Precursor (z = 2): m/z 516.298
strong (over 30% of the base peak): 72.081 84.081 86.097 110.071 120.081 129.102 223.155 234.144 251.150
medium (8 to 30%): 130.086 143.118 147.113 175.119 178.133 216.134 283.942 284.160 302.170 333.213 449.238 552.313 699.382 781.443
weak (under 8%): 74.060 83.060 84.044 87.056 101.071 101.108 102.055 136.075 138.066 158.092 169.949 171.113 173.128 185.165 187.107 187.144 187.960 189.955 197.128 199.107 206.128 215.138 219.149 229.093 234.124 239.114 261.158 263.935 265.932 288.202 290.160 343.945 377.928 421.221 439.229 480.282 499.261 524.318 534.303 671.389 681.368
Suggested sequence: HISTIFVSK (99%)
Share of listed intensity explained: 79% | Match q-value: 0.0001 | From protein: Putative uric acid sigma-54-dependent transcriptional regulator UacR (uacR, Q46802) | Position in protein: 139-147 | Species: Escherichia coli
Marked peaks: 110.071 is immonium H; 223.155 is a2; 86.097 is immonium L/I; 72.081 is immonium V; 234.144 is y2; 129.102 is y1-18; 120.081 is immonium F; 84.081 is immonium K-17; 251.150 is b2; 147.113 is y1; 130.086 is y1-17; 284.160 is int(IST-18); 552.313 is b5; 781.443 is y7; 302.170 is int(IST); 216.134 is y2-18; 699.382 is b6; 449.238 is int(STIF); 333.213 is y3; 534.303 is b5-18; 480.282 is y4; 74.060 is immonium T; 439.229 is b4; 187.144 is int(TI-28); 421.221 is b4-18; 261.158 is int(IF); 524.318 is a5; 215.138 is int(TI); 101.108 is immonium K; 197.128 is int(TI-18); 671.389 is a6; 681.368 is b6-18; 187.107 is int(VS)

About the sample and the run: Species of origin: Escherichia coli. The peptides come from proteins digested with trypsin. These are HCD spectra acquired on Q Exactive.